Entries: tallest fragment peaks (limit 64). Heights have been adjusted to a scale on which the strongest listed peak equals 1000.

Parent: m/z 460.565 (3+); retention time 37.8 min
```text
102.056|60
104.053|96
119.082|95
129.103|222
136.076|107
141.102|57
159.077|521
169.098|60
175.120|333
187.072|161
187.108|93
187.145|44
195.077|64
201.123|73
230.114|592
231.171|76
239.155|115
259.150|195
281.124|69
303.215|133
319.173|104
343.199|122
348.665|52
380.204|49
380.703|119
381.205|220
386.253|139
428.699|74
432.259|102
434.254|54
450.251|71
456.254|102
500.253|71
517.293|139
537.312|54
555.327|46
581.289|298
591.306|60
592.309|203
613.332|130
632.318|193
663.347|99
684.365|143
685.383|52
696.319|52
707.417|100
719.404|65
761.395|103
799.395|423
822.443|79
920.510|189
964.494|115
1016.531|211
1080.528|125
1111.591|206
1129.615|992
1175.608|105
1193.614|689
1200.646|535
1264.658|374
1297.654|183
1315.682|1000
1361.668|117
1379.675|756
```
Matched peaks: 175.120 = y1 +R | 303.215 = y2 +K | 450.251 = y3 +M[Oxidation] | 581.289 = y4 +M | 696.319 = y5 +D | 348.665 = y5²⁺ | 1080.528 = y8 +RVE | 1193.614 = y9 +L | 1264.658 = y10 +A | 187.072 = b2 +DA | 456.254 = b4 +LR | 555.327 = b5 +V | 684.365 = b6 +E | 799.395 = b7 +D | 386.253 = y3-CH4SO | 517.293 = y4-CH4SO | 632.318 = y5-CH4SO | 1016.531 = y8-CH4SO | 1129.615 = y9-CH4SO | 1175.608 = y9-H2O | 537.312 = b5-H2O | 159.077 = a2 | 1379.675 = parent | 102.056 = imm(E) | 104.053 = imm(M)
Top candidate: DALRVEDMM[Oxidation]KR
How sure: 0.55
Runners-up: DALRVEDM[Oxidation]MKR 0.40
The site of the modification is ambiguous.
Protein: Superkiller complex protein 2 (SKIC2, Q15477)
Residues: 758-768
Protein's organism: Homo sapiens

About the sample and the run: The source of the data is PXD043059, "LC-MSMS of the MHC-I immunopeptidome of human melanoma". Organism(s): Homo sapiens. Conditions of this sample: extract: MHC class I immunoprecipitated peptides. Measurement was carried out with no protease digestion. The instrument was orbitrap.